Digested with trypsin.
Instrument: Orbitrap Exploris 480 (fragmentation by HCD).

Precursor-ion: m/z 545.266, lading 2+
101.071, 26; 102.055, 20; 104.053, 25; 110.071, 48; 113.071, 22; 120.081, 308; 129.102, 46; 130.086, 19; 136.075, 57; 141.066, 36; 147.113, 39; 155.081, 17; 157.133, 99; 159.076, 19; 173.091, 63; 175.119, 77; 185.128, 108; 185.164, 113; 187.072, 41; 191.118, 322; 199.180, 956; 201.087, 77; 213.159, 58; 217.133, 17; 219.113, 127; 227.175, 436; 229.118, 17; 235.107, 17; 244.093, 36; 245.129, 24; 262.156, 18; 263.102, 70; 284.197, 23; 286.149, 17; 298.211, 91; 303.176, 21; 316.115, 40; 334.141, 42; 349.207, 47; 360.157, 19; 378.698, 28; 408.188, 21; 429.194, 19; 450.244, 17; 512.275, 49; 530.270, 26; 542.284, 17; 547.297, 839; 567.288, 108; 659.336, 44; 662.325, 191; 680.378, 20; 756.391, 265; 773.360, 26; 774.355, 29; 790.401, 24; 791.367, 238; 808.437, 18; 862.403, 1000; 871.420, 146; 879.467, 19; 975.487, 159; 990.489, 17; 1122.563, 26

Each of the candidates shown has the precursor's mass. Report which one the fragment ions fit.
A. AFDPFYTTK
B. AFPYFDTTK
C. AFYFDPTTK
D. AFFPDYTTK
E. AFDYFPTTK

Pick A, AFDPFYTTK.

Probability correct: 99%
Fragment assignments: 120.081 (Imm-F), 129.102 (y1-H2O), 130.086 (y1-NH3), 136.075 (Imm-Y), 147.113 (y1), 191.118 (a2), 219.113 (b2), 334.141 (b3), 349.207 (y3), 360.157 (int FDP), 378.698 (y6++), 408.188 (int PFY), 512.275 (y4), 659.336 (y5), 756.391 (y6), 871.420 (y7)
Likely co-fragmented peptide: LLAEDPFQR (2+), giving 175.119 (y1), 227.175 (b2), 298.211 (b3), 303.176 (y2), 450.244 (y3), 542.284 (b5), 547.297 (y4), 662.325 (y5), 791.367 (y6), 862.403 (y7), 975.487 (y8)